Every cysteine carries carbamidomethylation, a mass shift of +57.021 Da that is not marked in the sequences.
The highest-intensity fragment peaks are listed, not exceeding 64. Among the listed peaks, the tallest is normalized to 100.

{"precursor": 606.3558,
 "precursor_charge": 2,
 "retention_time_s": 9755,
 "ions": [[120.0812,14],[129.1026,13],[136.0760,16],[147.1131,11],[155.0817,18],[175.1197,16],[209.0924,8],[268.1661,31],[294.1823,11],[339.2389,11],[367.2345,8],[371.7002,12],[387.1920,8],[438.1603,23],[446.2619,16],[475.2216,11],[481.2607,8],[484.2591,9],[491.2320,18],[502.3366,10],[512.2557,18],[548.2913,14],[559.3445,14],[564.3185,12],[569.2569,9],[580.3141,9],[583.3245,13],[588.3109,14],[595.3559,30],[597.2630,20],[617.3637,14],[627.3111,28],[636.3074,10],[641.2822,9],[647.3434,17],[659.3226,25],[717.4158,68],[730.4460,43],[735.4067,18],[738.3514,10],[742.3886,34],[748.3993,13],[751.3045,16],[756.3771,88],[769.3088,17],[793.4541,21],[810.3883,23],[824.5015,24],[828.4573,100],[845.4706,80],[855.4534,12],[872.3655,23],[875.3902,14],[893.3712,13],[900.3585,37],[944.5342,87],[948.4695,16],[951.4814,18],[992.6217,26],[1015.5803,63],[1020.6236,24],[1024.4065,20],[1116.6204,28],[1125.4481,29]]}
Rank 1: GPLVQSALDALK (prob. 0.99)
Modified residues: none | Molecular formula: C54H94N14O17 | Mass error: +4.0 ppm | Intensity explained: 25% | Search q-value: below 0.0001 | Source protein: Histone arginine methyltransferase PRMT5 (BN1205_030240, B9QN11) | Residues: 655-666 | Order taken from the database: G1-P2, S6-A7, D9-L11
Peak labels:
129.10: y1-H2O
147.11: y1
155.08: b2
268.17: b3
339.24: a4
367.23: b4
446.26: y4
559.34: y5
564.32: b6-H2O
717.42: y7
845.47: y8
944.53: y9

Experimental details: Organisms in this study: Homo sapiens and Toxoplasma gondii RH. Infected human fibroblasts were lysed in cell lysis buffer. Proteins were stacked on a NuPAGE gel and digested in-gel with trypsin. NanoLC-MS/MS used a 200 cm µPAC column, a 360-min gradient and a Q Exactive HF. Recorded for this sample: strain: RH AP2XII-1 mAID / AP2XI-2 mAID; material: infected human foreskin fibroblast cells; genotype: AP2XII-1 and AP2XI-2 conditional double knockdown (auxin-inducible degron); treatment: indole-3-acetic acid (AP2 depletion); time: 48 h; medium: DMEM with 10% fetal bovine serum. Enzymatic digestion was performed using trypsin. Analysis was carried out on Q Exactive HF.